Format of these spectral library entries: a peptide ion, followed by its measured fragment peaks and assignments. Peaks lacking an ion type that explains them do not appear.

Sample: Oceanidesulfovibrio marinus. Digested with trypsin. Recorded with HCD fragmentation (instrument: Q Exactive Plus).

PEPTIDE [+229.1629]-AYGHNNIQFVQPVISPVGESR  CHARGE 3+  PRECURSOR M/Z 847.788
101.07 / 4 imm. Q
120.08 / 5 imm. F
169.13 / 9 internal-PV-CO
175.12 / 4 y(1)
197.13 / 10 internal-PV
228.13 / 4 internal-NI
230.17 / 5 intact tag
262.15 / 11 y(2)
276.13 / 5 internal-QF
329.68 / 4 b(4) 2+
375.20 / 6 internal-QFV
386.70 / 17 b(5) 2+
435.21 / 4 b(6)-NH3 2+
443.72 / 80 b(6) 2+
448.21 / 3 y(4)
500.26 / 53 b(7) 2+
520.79 / 5 y(10) 2+
521.29 / 7 b(3)
555.29 / 4 b(8)-H2O 2+
555.78 / 16 b(8)-NH3 2+
564.29 / 100 b(8) 2+
575.81 / 7 y(11)-H2O 2+
628.82 / 4 b(9)-H2O 2+
629.32 / 10 b(9)-NH3 2+
637.83 / 69 b(9) 2+
644.33 / 14 y(6)
658.35 / 8 b(4)
678.85 / 3 b(10)-NH3 2+
687.36 / 22 b(10) 2+
731.37 / 20 y(7)
742.88 / 4 b(11)-NH3 2+
751.39 / 13 b(11) 2+
772.39 / 6 b(5)
844.45 / 15 y(8)
886.44 / 7 b(6)
943.52 / 7 y(9)
999.52 / 11 b(7)
1040.57 / 95 y(10)
1127.58 / 5 b(8)
1150.62 / 3 y(11)-H2O
1151.61 / 13 y(11)-NH3
1168.63 / 20 y(11)
1267.70 / 10 y(12)
1274.65 / 4 b(9)
1373.71 / 4 b(10)
1414.77 / 8 y(13)
1501.77 / 3 b(11)
1542.83 / 4 y(14)
Conf.: very strong

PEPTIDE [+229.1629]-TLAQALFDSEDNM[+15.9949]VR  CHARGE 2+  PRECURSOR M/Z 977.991
175.12 / 10 y(1)
230.17 / 21 intact tag
274.19 / 2 y(2)
303.22 / 3 a(1)
331.22 / 14 b(1)
416.31 / 3 a(2)
444.30 / 12 b(2)
471.27 / 13 y(4)-CH4SO
515.34 / 13 b(3)
535.26 / 11 y(4)
643.40 / 12 b(4)
714.43 / 10 b(5)
802.37 / 10 y(7)-CH4SO
827.52 / 8 b(6)
866.37 / 8 y(7)
945.99 / 100 precursor-CH4SO 2+
969.48 / 5 precursor-NH3 2+
974.59 / 3 b(7)
1064.46 / 3 y(9)-CH4SO
1089.61 / 10 b(8)
1177.54 / 2 y(10)-CH4SO
1248.58 / 3 y(11)-CH4SO
1420.71 / 5 b(11)
1447.68 / 3 y(13)-CH4SO
Conf.: very strong